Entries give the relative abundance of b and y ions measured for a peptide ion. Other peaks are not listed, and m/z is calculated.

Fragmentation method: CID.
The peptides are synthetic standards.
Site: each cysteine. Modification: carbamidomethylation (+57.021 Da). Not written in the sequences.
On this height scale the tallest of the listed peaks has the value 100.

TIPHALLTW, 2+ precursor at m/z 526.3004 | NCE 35
205.097 19 y1
215.139 26 b2
306.145 24 y2
419.229 26 y3
424.255 3 b8^2+
449.251 2 b4
520.288 1 b5
532.313 2 y4
603.350 1 y5
633.372 16 b6
746.456 22 b7
837.462 100 y7
847.504 30 b8

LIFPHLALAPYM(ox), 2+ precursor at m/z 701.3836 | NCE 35
227.175 1 b2
329.117 7 y2
374.244 1 b3
426.169 74 y3
497.206 26 y4
514.765 1 y9^2+
588.299 17 y10^2+
610.291 4 y5
618.861 1 b11^2+
681.328 3 y6
721.440 4 b6
792.477 6 b7
905.561 29 b8
976.598 100 b9
1028.523 10 y9
1073.651 2 b10
1175.592 5 y10
1236.714 7 b11

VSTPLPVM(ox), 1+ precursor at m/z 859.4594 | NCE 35
265.122 1 y2
362.174 100 y3
475.258 2 y4
498.292 2 b5
572.311 93 y5
673.359 17 y6
694.413 10 b7
760.391 1 y7

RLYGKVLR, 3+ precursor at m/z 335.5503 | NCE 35
135.600 8 b2^2+
175.119 18 y1
194.139 15 y3^2+
258.187 9 y4^2+
270.192 15 b2
286.698 9 y5^2+
288.203 70 y2
309.690 6 b5^2+
359.224 19 b6^2+
368.229 3 y6^2+
387.271 100 y3
415.766 6 b7^2+
424.771 4 y7^2+
433.256 20 b3
490.277 52 b4
515.366 3 y4
572.388 5 y5
618.372 20 b5

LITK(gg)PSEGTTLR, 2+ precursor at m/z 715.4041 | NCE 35
227.175 2 b2
328.223 3 b3
389.251 2 y3
442.248 1 b7^2+
490.298 2 y4
547.320 6 y5
551.796 20 y9^2+
570.361 25 b4
571.806 5 b10^2+
602.320 60 y10^2+
628.348 2 b11^2+
658.862 19 y11^2+
667.414 2 b5
676.362 3 y6
763.394 3 y7
860.447 100 y8
883.488 3 b7
940.510 2 b8
1041.557 2 b9
1102.585 5 y9
1203.633 7 y10
1255.689 2 b11

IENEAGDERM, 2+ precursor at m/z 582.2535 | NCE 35
243.134 25 b2
306.159 8 y2
357.177 9 b3
435.202 33 y3
461.190 17 y8^2+
486.219 23 b4
507.728 32 b9^2+
525.711 11 y9^2+
550.229 46 y4
557.257 26 b5
607.250 82 y5
614.278 3 b6
678.288 75 y6
729.305 15 b7
807.330 22 y7
858.348 3 b8
921.373 100 y8
1014.449 4 b9
1050.416 8 y9

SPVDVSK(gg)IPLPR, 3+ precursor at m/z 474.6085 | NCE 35
175.119 1 y1
241.658 18 y4^2+
272.172 6 y2
284.160 2 b3
298.200 2 y5^2+
385.256 3 y3
399.187 5 b4
414.217 2 b7^2+
462.785 4 y7^2+
482.309 100 y4
498.256 23 b5
512.319 2 y8^2+
519.285 1 b9^2+
569.833 2 y9^2+
575.827 2 b10^2+
585.288 12 b6
595.393 3 y5
619.367 4 y10^2+
827.426 3 b7
940.510 6 b8

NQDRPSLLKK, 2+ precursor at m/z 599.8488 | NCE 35
243.109 8 b2
275.208 2 y2
358.136 1 b3
388.292 2 y3
421.285 4 y7^2+
462.749 2 b8^2+
478.798 100 y8^2+
501.376 2 y4
514.237 3 b4
526.796 38 b9^2+
542.827 45 y9^2+
588.408 2 y5
685.461 1 y6
698.322 6 b6
811.406 24 b7
841.562 4 y7
924.490 7 b8
956.589 2 y8
1052.585 55 b9

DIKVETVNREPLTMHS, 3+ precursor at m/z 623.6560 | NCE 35
229.118 4 b2
243.109 6 y2
294.644 2 y5^2+
343.171 2 y6^2+
357.213 3 b3
374.149 3 y3
407.692 2 y7^2+
450.245 2 b8^2+
456.282 9 b4
475.197 4 y4
485.742 3 y8^2+
528.296 3 b9^2+
585.324 46 b5
588.281 52 y5
592.298 8 y10^2+
592.817 13 b10^2+
641.344 3 b11^2+
642.822 9 y11^2+
685.334 9 y6
686.372 5 b6
697.886 14 b12^2+
707.343 46 y12^2+
748.409 28 b13^2+
756.877 100 y13^2+
785.440 4 b7
813.930 22 b14^2+
814.376 16 y7
820.925 48 y14^2+
877.467 3 y15^2+
882.459 8 b15^2+
899.483 1 b8